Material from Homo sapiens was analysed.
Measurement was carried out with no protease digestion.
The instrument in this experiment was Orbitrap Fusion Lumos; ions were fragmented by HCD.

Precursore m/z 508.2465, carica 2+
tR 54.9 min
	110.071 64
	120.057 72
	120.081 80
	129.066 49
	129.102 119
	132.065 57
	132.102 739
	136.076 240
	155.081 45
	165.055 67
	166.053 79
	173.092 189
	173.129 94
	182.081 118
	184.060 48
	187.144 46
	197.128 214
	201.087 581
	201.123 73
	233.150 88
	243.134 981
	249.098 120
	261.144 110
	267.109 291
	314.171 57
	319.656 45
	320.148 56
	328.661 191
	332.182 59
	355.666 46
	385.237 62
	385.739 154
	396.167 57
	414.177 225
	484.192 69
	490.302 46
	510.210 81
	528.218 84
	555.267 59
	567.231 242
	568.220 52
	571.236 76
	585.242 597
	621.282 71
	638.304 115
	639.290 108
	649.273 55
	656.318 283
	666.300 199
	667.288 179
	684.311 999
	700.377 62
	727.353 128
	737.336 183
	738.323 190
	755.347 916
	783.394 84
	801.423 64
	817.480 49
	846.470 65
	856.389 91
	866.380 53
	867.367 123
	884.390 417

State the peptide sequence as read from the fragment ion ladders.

The uncharged mass of the precursor at m/z 508.2465 (2+) is 1014.478 Da.

The y-ion series, read from the C-terminus, with a start of 19.018 (water plus a proton):
y1 132.102: +113.084 = L/I
y2 261.144: +129.042 = E
y3 332.182: +71.038 = A
Remainder from the last y ion to MH+: 683.30 = an unassigned stretch

With a proton (1.007) as the starting point, the b ladder from the N-terminus reads:
b2 267.109: +266.102 = a gap, perhaps E + H
b3 414.177: +147.068 = F
b4 528.218: +114.041 = N
b5 585.242: +57.024 = G
b6 684.311: +99.069 = V
b7 755.347: +71.036 = A
b8 884.390: +129.043 = E
From the final b ion to the full peptide (MH+, water subtracted): 113.09 = L/I

Sequence with mass gaps: (266.102 Da)FNGVAEL. I and L are not distinguished.

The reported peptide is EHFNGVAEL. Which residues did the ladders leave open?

Gap 266.102 -> EH (266.102)
Whole peptide: calculated 1014.477 Da, measured 1014.478.

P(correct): 0.99
Peak identities: y_1 +L at 132.102; y_2 +E at 261.144; y_3 +A at 332.182; b_2 +EH at 267.109; b_3 +F at 414.177; b_4 +N at 528.218; b_5 +G at 585.242; b_6 +V at 684.311; b_7 +A at 755.347; b_8 +E at 884.390; y_2-H2O at 243.134; y_3-H2O at 314.171; b_2-H2O at 249.098; b_3-H2O at 396.167; b_4-H2O at 510.210; b_5-H2O at 567.231; b_5-NH3 at 568.220; b_6-H2O at 666.300; b_6-NH3 at 667.288; b_7-H2O at 737.336; b_7-NH3 at 738.323; b_8-H2O at 866.380; b_8-NH3 at 867.367; a_6 at 656.318; a_7 at 727.353; int AE-CO at 173.092; int AE at 201.087; imm. H at 110.071; imm. F at 120.081